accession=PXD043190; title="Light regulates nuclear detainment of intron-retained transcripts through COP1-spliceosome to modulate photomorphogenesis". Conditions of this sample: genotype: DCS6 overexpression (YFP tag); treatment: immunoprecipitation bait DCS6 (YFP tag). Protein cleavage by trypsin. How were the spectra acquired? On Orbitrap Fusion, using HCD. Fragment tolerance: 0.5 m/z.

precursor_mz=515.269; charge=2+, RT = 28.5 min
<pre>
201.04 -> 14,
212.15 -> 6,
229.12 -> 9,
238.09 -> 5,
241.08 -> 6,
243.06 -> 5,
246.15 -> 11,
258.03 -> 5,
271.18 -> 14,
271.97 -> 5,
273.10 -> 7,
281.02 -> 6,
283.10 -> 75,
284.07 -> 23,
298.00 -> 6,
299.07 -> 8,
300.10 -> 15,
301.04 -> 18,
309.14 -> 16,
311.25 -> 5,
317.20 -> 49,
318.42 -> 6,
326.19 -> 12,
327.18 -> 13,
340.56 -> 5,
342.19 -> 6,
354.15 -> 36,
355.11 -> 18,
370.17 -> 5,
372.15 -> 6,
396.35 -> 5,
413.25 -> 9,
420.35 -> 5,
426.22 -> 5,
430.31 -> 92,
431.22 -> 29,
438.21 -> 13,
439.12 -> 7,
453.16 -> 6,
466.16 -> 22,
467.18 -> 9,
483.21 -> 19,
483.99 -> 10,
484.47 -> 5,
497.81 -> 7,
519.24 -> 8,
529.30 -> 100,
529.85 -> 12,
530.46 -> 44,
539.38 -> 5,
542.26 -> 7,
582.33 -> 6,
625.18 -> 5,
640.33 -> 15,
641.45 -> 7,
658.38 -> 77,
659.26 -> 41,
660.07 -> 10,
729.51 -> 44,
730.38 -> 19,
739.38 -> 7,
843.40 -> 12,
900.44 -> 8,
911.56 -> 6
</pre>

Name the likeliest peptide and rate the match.
EGNAEVIAAR
Posterior probability: 99%

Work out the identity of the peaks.
229.12 -> y2-NH3+; 246.15 -> y2+; 273.10 -> a3+; 283.10 -> b3-H2O+; 300.10 -> y3-NH3+; 301.04 -> b3+; 317.20 -> y3+; 354.15 -> b4-H2O+; 372.15 -> b4+; 413.25 -> y4-NH3+ or y8-H2O++; 430.31 -> y4+; 431.22 -> y4+ iso1; 483.21 -> b5-H2O+; 529.30 -> y5+; 582.33 -> b6-H2O+; 640.33 -> y6-H2O+; 658.38 -> y6+; 659.26 -> y6+ iso1; 729.51 -> y7+; 730.38 -> y7+ iso1; 843.40 -> y8+; 900.44 -> y9+

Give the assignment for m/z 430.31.
The peak at m/z 430.31 is y4+: the last 4 residues (IAAR), charge 1+.

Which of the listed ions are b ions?
b3 and b4.

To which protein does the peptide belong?
Gluconokinase (At2g16790, Q9SLE0), residues 122 to 131; it is shared, with other genes numbering 4.